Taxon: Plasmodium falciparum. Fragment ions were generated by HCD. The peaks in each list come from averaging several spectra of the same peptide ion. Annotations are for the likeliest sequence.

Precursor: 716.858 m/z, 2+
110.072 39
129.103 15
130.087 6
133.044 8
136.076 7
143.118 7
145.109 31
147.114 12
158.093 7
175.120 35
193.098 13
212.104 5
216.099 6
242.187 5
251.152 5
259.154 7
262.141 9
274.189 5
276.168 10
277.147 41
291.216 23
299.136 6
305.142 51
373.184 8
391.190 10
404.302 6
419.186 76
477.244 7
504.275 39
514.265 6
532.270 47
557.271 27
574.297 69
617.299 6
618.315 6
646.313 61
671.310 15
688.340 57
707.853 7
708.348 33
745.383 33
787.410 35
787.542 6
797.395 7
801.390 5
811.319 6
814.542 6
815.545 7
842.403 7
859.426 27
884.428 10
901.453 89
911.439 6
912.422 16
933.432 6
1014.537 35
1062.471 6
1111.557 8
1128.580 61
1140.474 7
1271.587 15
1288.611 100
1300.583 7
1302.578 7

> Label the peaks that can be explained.
133.044 = C(cam) immonium | 145.109 = cleaved tag | 158.093 = y1-NH3 | 175.120 = y1 | 212.104 = internal-NP | 216.099 = internal-NT | 276.168 = y2 | 277.147 = a1 | 299.136 = internal-NPS | 305.142 = b1 | 373.184 = y3-NH3 | 391.190 = a2 | 419.186 = b2 | 477.244 = y4 | 504.275 = a3 | 532.270 = b3 | 557.271 = y5-NH3 | 574.297 = y5 | 618.315 = a4 | 646.313 = b4 | 671.310 = y6-NH3 | 688.340 = y6 | 707.853 = precursor-H2O++ | 708.348 = precursor-NH3++ | 745.383 = b5 | 787.410 = y7 | 842.403 = b6-NH3 | 859.426 = b6 | 884.428 = y8-NH3 | 901.453 = y8 | 1014.537 = y9 | 1111.557 = y10-NH3 | 1128.580 = y10

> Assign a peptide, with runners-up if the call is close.
(+144.10)-C(+57.02)NINVNPSNTR
Assignment confidence: 99%

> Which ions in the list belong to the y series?
y1, y2, y4, y5, y6, y7, y8, y9 and y10.

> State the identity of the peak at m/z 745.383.
m/z 745.383 is assigned as b5, that is, the first 5 residues (CNINV), charge 1+.

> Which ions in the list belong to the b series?
b1, b2, b3, b4, b5 and b6.